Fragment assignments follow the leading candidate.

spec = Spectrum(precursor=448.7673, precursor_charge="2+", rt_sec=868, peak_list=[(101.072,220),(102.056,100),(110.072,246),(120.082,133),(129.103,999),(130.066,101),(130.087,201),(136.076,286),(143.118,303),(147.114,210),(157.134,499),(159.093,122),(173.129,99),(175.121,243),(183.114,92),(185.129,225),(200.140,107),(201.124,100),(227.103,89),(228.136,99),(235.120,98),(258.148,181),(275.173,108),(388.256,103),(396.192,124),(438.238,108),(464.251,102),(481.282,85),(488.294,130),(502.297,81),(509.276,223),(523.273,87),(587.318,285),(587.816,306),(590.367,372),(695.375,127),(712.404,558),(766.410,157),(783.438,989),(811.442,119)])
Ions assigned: 147.114 y1; 275.173 y2; 388.256 y3; 502.297 y4; 712.404 y6; 783.438 y7; 185.129 b2; 509.276 b5; 129.103 y1-H2O; 130.087 y1-NH3; 258.148 y2-NH3; 695.375 y6-NH3; 766.410 y7-NH3; 157.134 a2; 481.282 a5; 200.140 int(LN-CO); 228.136 int(LN); 396.192 int(AN[-17.0265]LN); 438.238 int(N[-17.0265]LNL); 101.072 Q immonium
Likeliest peptide: LAN[-17.0265]LNLQK
Conf.: 0.70
Other contenders: nothing close
Neutral mass: 895.520 Da

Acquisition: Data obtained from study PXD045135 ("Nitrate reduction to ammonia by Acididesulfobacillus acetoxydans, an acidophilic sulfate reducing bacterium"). The sample is from Acididesulfobacillus acetoxydans. The sample was digested using trypsin. Fragment spectra were generated by HCD and measured on Orbitrap Exploris 480.